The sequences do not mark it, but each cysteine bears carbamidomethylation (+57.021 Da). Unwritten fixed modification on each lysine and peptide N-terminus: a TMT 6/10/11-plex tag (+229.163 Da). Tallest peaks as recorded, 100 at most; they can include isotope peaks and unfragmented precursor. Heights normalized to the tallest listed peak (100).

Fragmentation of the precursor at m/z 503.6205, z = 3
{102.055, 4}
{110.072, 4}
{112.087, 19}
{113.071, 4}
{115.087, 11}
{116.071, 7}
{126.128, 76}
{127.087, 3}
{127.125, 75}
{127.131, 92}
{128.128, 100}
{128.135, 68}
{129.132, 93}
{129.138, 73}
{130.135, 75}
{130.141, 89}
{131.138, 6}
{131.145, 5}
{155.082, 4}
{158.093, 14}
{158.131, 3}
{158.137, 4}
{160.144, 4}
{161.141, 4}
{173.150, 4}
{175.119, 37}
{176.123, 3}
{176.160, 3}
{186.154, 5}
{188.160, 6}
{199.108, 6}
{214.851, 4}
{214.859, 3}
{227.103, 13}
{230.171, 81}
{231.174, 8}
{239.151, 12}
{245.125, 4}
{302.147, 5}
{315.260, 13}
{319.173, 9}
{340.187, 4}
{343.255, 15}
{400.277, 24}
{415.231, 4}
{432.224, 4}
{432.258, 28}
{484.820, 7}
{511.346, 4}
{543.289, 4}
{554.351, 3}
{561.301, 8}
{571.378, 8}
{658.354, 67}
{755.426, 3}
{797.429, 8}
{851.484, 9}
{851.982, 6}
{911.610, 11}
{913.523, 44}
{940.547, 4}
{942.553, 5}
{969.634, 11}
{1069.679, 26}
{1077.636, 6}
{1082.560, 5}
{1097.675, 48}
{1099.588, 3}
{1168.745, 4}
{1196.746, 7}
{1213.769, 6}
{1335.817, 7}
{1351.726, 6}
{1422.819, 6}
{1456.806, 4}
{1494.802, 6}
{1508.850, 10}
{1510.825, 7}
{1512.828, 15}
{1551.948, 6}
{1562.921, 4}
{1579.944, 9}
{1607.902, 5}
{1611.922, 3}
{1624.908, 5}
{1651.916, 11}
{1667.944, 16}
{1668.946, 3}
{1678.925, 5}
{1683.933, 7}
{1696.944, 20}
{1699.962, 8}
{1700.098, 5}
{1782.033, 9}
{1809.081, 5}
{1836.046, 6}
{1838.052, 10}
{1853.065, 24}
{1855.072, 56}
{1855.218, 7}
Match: DKFLDQER, probability 70%; or anything else, probability 30%
Neutral mass: 1507.840 Da
Fragment matches:
* 175.12 = y1 +R
* 432.22 = y3 +QE
* 1077.64 = b5
* 158.09 = y1-NH3
* 1508.85 = parent
* 102.06 = imm. E
* 112.09 = imm. R-NH3
* 230.17 = tag ion
* 126.13 = reporter ion
* 127.13 = reporter ion
* 127.13 = reporter ion
* 128.13 = reporter ion
* 128.14 = reporter ion
* 129.13 = reporter ion
* 129.14 = reporter ion
* 130.14 = reporter ion
* 130.14 = reporter ion
* 131.14 = reporter ion
* 131.15 = reporter ion
* 176.12 = y1 M+1
* 231.17 = tag ion M+1

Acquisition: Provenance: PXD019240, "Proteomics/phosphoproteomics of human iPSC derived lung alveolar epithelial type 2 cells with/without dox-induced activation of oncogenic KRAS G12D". Organism(s): Homo sapiens. Sample details: strain: iPSC line with NKX2-1 GFP and SFTPC tdTomato reporters; material: iPSC-derived alveolar epithelial type 2 cells; genotype: doxycycline-inducible KRAS G12D in AAVS1; extract: whole proteome; tmt mix: doxycycline vs vehicle. The digesting enzyme was trypsin. Instrument of acquisition: Q Exactive HF-X. The peak lists were processed by MaxQuant, which moves fragments of known charge to their 1+ m/z.